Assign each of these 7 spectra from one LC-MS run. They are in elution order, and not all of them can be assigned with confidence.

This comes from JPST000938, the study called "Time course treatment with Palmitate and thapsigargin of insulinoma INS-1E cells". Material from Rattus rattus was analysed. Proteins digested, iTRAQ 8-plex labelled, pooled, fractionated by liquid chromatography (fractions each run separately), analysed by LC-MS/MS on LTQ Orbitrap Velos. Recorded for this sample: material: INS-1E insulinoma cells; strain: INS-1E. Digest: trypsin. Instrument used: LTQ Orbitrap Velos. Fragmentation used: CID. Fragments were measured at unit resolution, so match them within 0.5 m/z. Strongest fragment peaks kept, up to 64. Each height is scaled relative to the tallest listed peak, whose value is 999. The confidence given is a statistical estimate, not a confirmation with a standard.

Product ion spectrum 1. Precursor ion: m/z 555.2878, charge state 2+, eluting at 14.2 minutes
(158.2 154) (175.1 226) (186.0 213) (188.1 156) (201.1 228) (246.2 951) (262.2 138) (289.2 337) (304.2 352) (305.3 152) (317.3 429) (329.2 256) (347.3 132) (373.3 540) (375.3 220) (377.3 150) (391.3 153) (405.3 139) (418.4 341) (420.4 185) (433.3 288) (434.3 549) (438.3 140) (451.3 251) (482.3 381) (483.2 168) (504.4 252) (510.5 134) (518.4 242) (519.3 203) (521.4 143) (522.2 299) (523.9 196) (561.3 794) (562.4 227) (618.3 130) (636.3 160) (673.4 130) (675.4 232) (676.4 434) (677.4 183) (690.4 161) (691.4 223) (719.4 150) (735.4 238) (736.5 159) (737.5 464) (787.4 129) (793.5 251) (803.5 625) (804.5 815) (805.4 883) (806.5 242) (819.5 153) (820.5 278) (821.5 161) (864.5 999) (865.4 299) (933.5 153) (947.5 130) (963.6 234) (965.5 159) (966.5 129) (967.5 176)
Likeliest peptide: unknown

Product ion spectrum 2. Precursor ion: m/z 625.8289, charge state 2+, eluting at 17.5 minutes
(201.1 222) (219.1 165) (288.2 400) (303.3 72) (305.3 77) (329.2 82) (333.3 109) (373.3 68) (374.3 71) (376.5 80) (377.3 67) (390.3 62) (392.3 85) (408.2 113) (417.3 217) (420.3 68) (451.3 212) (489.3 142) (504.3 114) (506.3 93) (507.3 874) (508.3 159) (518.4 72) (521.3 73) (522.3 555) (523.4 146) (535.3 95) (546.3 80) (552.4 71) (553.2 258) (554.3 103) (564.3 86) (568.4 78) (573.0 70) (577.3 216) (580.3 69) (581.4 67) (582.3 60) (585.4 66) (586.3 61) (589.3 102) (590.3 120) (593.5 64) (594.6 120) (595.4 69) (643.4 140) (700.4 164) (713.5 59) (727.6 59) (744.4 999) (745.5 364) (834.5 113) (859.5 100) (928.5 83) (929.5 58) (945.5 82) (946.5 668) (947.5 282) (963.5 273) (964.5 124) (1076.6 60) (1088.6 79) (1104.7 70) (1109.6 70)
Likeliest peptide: (itraq8)-SDTPEELR
Est. probability: 98%
Matched intensity: 44%
Peak labels: 744.4 y6; 507.3 b2; 288.2 y2; 745.5 y6 isotope; 963.5 b6; 417.3 y3; 508.3 b2 isotope; 489.3 b2-H2O; 643.4 y5; 964.5 b6 isotope; 590.3 b3-H2O; 834.5 b5; 859.5 y7; 392.3 b1; 945.5 b6-H2O; 546.3 y4; 580.3 a3; 1076.6 b7

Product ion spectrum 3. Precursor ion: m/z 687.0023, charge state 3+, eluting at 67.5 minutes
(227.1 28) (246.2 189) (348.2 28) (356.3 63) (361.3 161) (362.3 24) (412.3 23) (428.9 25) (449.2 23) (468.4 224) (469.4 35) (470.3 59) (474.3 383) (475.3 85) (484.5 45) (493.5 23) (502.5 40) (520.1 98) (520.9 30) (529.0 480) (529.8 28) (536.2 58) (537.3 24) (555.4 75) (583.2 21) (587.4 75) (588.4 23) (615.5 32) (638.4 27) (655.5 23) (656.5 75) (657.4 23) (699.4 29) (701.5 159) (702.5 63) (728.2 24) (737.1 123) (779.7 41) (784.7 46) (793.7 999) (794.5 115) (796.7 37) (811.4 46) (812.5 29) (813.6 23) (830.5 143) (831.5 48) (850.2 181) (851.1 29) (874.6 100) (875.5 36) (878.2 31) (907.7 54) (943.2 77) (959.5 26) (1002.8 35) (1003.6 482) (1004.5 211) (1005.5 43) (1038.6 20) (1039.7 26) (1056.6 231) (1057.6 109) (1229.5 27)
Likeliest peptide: no peptide assigned

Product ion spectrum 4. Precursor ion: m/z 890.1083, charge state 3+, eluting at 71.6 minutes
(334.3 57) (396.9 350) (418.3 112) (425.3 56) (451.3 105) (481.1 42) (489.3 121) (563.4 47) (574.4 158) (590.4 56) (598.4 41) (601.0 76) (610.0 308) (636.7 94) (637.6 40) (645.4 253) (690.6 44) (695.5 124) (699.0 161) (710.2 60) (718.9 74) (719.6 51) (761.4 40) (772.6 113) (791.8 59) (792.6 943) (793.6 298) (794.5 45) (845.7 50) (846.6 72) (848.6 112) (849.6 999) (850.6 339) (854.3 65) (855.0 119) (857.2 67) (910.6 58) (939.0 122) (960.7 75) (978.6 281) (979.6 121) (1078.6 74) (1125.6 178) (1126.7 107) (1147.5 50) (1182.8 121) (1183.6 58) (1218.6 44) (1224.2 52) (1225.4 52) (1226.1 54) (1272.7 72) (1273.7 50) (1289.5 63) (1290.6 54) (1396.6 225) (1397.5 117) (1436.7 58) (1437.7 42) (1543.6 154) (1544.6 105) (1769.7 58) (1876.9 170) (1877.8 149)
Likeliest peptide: unidentified

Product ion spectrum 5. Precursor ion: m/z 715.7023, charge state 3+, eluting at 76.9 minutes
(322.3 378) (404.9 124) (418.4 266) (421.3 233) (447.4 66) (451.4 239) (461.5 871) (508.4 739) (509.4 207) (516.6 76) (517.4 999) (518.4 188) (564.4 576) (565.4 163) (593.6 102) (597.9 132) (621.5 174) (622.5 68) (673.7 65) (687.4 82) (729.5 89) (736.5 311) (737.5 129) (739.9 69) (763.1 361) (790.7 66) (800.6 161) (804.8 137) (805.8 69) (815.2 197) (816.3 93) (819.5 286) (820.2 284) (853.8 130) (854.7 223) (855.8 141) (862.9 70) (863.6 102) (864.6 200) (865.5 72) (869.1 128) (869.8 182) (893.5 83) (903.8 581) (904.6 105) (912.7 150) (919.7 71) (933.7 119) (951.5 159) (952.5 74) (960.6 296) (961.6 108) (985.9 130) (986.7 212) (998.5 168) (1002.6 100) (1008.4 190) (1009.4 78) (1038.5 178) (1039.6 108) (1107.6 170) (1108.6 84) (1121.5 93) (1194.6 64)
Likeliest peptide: (itraq8)-LVPDAC(cam)FSSQDLSVFR
Est. probability: 99%
Matched intensity: 59%
Peak labels: 517.4 b2; 508.4 y4; 903.8 b14-H2O++; 322.3 y2; 763.1 b11++; 736.5 y6; 960.6 b6; 819.5 b12++; 418.4 b1; 421.3 y3; 509.4 y4 isotope; 864.6 y7; 815.2 y14++; 518.4 b2 isotope; 1038.5 y9; 621.5 y5; 1107.6 b7; 800.6 b5; 951.5 y8; 912.7 b14++; 597.9 b8++; 737.5 y6 isotope; 1039.6 y9 isotope; 961.6 b6 isotope; 593.6 y10++; 729.5 b4; 1108.6 b7 isotope; 952.5 y8 isotope; 865.5 y7 isotope; 862.9 b13++; 622.5 y5 isotope; 673.7 y11++; 1194.6 b8

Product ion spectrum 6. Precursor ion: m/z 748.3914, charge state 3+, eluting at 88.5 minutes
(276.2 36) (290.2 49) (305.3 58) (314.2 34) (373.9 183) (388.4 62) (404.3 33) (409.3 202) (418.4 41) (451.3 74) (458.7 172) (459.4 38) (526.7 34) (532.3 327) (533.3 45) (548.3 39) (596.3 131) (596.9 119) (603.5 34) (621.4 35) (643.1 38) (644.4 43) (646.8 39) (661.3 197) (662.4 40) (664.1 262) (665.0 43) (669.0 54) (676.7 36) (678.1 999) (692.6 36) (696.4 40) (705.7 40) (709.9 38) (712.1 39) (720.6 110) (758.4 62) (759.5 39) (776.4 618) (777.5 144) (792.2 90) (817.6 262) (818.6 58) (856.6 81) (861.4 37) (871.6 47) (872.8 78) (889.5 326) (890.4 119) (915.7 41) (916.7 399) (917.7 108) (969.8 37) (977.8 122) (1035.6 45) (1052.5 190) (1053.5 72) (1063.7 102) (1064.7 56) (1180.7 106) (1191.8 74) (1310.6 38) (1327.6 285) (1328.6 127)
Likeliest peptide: (ac)-SALK(itraq8)AVFQYIDENQDR
Est. probability: 99%
Matched intensity: 83%
Peak labels: 678.1 b9++; 776.4 y6; 916.7 b6; 532.3 y4; 889.5 y7; 1327.6 y10; 817.6 b5; 664.1 y10++; 409.3 b5++; 661.3 y5; 1052.5 y8; 373.9 b4++; 458.7 b6++; 777.5 y6 isotope; 596.3 b8++; 1328.6 y10 isotope; 977.8 b14++; 890.4 y7 isotope; 917.7 b6 isotope; 1180.7 y9; 1063.7 b7; 792.2 b11++; 856.6 b12++; 1191.8 b8; 1053.5 y8 isotope; 758.4 y6-H2O; 818.6 b5 isotope; 1064.7 b7 isotope; 669.0 b9-H2O++; 290.2 y2; 533.3 y4 isotope; 418.4 y3; 662.4 y5 isotope; 759.5 y6-H2O isotope; 1310.6 y10-NH3; 526.7 y8++; 314.2 b3

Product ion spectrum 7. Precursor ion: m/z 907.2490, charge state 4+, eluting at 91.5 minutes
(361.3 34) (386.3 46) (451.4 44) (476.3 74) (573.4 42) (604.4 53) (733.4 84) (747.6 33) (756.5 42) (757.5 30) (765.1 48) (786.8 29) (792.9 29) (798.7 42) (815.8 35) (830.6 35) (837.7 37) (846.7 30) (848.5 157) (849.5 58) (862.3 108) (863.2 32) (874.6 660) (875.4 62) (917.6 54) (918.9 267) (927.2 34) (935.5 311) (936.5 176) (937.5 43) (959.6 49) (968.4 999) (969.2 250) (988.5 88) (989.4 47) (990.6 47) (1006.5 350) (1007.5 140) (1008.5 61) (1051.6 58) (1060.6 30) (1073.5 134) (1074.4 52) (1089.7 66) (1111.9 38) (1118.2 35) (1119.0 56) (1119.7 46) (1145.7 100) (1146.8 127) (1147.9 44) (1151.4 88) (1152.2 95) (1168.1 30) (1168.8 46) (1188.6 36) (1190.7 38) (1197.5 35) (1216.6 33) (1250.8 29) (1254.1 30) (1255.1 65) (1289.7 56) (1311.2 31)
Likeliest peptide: (itraq8)-VLELDSVK(itraq8)TEIVPLFTNLASDEQDSVR
Est. probability: 99%
Matched intensity: 60%
Peak labels: 968.4 b12++; 874.6 b5; 1006.5 y9; 935.5 y8; 936.5 y8 isotope; 848.5 y7; 1007.5 y9 isotope; 1073.5 b14++; 1146.8 b15++; 862.3 b10++; 988.5 y9-H2O; 733.4 y6; 476.3 y4; 849.5 y7 isotope; 604.4 y5; 989.4 y9-H2O isotope; 1119.7 y10; 361.3 y3; 1216.6 y11-NH3